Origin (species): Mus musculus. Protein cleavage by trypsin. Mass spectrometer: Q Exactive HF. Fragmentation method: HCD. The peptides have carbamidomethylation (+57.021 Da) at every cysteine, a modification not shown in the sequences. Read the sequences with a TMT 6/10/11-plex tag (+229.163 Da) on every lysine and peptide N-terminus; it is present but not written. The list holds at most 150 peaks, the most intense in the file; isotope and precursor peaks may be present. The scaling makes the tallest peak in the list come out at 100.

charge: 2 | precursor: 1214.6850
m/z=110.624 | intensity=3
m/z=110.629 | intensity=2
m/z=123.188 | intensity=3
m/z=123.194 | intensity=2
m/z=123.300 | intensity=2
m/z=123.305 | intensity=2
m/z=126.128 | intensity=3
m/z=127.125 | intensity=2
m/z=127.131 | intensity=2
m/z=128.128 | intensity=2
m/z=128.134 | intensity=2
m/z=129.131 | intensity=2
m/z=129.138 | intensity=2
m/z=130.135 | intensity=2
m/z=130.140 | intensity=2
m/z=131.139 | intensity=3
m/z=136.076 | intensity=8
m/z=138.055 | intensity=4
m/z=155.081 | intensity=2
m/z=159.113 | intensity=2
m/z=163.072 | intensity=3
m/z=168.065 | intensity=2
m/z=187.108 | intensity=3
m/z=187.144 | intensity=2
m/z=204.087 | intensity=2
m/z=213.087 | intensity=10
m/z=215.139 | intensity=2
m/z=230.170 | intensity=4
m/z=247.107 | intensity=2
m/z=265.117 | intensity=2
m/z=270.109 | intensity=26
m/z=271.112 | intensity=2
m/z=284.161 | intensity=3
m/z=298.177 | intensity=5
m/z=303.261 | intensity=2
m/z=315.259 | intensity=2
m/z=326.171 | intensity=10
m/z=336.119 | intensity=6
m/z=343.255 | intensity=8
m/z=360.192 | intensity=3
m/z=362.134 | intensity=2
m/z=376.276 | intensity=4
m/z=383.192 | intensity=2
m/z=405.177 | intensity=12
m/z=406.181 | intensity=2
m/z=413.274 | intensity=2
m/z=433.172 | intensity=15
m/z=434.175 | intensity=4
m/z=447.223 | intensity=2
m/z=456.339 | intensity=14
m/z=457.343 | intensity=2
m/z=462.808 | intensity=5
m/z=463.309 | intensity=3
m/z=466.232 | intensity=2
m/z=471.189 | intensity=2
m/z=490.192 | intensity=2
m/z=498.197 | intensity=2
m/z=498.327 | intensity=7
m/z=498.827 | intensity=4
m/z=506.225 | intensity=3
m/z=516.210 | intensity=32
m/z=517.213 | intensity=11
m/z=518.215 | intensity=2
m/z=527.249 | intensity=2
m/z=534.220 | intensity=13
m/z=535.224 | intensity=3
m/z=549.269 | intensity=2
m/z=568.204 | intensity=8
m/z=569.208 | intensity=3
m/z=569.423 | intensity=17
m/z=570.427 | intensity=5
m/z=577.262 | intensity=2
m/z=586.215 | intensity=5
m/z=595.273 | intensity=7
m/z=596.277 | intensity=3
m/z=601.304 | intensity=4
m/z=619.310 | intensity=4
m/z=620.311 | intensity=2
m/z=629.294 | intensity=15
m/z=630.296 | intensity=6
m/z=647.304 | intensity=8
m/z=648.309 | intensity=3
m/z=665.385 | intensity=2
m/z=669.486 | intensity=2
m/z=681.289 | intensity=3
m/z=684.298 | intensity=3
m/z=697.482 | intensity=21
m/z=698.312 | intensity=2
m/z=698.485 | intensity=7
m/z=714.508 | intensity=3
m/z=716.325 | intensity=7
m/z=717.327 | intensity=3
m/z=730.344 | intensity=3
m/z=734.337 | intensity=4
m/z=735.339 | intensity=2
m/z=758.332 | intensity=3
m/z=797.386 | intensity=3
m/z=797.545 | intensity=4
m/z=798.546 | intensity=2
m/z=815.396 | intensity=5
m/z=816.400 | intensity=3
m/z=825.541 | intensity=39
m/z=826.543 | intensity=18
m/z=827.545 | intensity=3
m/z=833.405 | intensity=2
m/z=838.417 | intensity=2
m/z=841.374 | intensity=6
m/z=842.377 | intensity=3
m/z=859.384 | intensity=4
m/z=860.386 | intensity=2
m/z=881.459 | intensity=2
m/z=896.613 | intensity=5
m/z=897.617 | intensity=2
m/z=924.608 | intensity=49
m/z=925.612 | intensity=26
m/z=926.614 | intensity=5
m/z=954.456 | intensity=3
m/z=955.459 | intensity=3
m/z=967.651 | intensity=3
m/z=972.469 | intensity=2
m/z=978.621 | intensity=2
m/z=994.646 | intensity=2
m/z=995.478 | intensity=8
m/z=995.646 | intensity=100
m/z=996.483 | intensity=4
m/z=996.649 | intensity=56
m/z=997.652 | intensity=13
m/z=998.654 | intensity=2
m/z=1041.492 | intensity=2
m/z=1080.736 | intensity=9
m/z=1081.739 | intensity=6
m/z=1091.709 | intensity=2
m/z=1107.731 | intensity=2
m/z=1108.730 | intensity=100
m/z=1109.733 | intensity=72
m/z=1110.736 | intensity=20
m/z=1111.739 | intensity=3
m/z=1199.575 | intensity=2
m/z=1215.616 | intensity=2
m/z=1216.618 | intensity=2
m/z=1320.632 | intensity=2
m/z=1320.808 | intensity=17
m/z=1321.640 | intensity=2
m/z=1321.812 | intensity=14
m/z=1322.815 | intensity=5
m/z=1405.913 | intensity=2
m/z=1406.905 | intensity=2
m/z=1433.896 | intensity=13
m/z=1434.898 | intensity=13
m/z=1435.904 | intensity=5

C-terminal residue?
G (glycine).

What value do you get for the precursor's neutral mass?
2427.355 Da [(m/z − 1.00728) × 2].

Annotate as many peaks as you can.
y2+ +SG 163.072, y10+ 995.478, y13+ +PDI 1320.632, b1+ +L 343.255, b2+ +L 456.339, b3+ +L 569.423, b4+ +Q 697.482, b5+ +Q 825.541, b6+ +V 924.608, b7+ +A 995.646, b8+ +L 1108.730, b10+ +PD 1320.808, b11+ +I 1433.896, b7-NH3+ 978.621, b8-NH3+ 1091.709, a1+ 315.259, a4+ 669.486, a5+ 797.545, a6+ 896.613, a7+ 967.651, a8+ 1080.736, internal-PG 155.081, internal-SV-CO 159.113, internal-SV 187.108, internal-TI-CO 187.144, internal-PD 213.087, internal-TI 215.139, internal-YT-H2O 247.107, internal-YT 265.117, internal-PGD 270.109, internal-LPD 326.171, internal-GDY 336.119, internal-DIPG 383.192, internal-PGDY 433.172, internal-PGDYT 534.220, internal-PDIPGD 595.273, internal-PGDYTI 647.304, imm(Y) 136.076, cleaved tag 230.170, tag reporter 126.128, tag reporter 127.125, tag reporter 127.131, tag reporter 128.128, tag reporter 128.134, tag reporter 129.131, tag reporter 129.138, tag reporter 130.135, tag reporter 130.140, tag reporter 131.139, internal-PGD 13C 271.112, internal-PGDY 13C 434.175, b2+ 13C 457.343, internal-PGDYT 13C 535.224, b3+ 13C 570.427, internal-PDIPGD 13C 596.277, internal-PGDYTI 13C 648.309, b4+ 13C 698.485, a5+ 13C 798.546, b5+ 13C 826.543, b5+ 13C2 827.545, a6+ 13C 897.617, b6+ 13C 925.612, b6+ 13C2 926.614, y10+ 13C 996.483, b7+ 13C 996.649, b7+ 13C2 997.652, b7+ 13C3 998.654, a8+ 13C 1081.739, b8+ 13C 1109.733, b8+ 13C2 1110.736, b8+ 13C3 1111.739, y13+ 13C 1321.640, b10+ 13C 1321.812, b10+ 13C2 1322.815, b11+ 13C 1434.898, b11+ 13C2 1435.904

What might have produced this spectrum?
LLLQQVALPDIPGDYTISVSG - very high, 99%